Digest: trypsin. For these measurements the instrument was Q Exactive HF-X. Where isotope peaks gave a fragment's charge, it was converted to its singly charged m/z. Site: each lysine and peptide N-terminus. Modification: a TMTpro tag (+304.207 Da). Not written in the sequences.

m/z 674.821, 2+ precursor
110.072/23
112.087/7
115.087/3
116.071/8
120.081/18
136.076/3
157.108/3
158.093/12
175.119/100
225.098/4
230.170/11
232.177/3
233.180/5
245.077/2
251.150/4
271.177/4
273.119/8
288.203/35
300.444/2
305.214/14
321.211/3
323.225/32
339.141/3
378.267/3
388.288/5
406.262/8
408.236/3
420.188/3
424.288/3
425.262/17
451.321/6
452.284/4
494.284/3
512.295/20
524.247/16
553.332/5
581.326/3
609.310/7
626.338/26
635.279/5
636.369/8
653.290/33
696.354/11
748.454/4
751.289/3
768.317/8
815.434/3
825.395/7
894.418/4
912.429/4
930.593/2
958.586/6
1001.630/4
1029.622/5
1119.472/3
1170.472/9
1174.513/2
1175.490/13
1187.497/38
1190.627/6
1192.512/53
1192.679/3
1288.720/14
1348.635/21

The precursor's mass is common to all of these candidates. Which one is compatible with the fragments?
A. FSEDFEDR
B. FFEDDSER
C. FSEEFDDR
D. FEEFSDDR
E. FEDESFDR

Answer: E
Ion matches (b and y): 3 for A, 3 for B, 3 for C, 5 for D and 10 for E.

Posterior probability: 0.99
Annotated peaks: 112.087 = immonium R-NH3, 120.081 = immonium F, 157.108 = y1-H2O+, 158.093 = y1-NH3+, 175.119 = y1+, 273.119 = y2-NH3+, 305.214 = cleaved tag, 420.188 = y3-NH3+, 424.288 = a1+, 452.284 = b1+, 524.247 = y4+, 553.332 = a2+, 581.326 = b2+, 635.279 = y5-H2O+, 653.290 = y5+, 696.354 = b3+, 751.289 = y6-NH3+, 768.317 = y6+, 825.395 = b4+, 894.418 = b5-H2O+, 912.429 = b5+, 1174.513 = b7+, 1348.635 = parent+